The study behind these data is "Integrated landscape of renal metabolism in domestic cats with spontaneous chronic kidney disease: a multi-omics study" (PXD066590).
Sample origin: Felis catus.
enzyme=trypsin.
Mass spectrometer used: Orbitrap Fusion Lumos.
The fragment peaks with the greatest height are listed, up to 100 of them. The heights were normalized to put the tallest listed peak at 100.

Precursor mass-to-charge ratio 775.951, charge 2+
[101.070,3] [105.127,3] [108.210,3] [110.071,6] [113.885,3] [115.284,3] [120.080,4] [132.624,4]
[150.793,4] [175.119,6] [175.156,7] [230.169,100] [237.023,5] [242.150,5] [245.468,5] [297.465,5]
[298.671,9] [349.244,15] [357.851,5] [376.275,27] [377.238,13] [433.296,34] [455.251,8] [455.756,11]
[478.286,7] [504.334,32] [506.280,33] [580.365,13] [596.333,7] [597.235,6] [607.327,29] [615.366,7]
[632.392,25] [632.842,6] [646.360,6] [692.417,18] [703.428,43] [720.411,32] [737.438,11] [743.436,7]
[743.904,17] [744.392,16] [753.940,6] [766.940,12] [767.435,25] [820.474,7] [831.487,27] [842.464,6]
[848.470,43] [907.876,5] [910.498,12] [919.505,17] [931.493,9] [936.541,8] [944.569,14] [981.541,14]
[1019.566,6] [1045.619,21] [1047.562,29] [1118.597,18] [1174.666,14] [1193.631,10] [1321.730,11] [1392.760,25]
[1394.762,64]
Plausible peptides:
#1 [TMT6plex]-FETLQAQAGK[TMT6plex] | 99%
Modifications: a TMT 6/10/11-plex tag on the N-terminus and a TMT 6/10/11-plex tag on K10 | Matched intensity: 66% | Organism: Felis catus
Matched peaks:
101.070 Imm-Q
120.080 Imm-F
230.169 tag ion
242.150 int LQ
349.244 a1
376.275 y1
377.238 b1
433.296 y2
478.286 a2
504.334 y3
506.280 b2
607.327 b3
615.366 y4-17
632.392 y4
692.417 a4
703.428 y5
720.411 b4
766.940 precursor-18^2+
767.435 precursor-17^2+
820.474 a5
831.487 y6
848.470 b5
919.505 b6
944.569 y7
1019.566 a7
1045.619 y8
1047.562 b7
1118.597 b8
1174.666 y9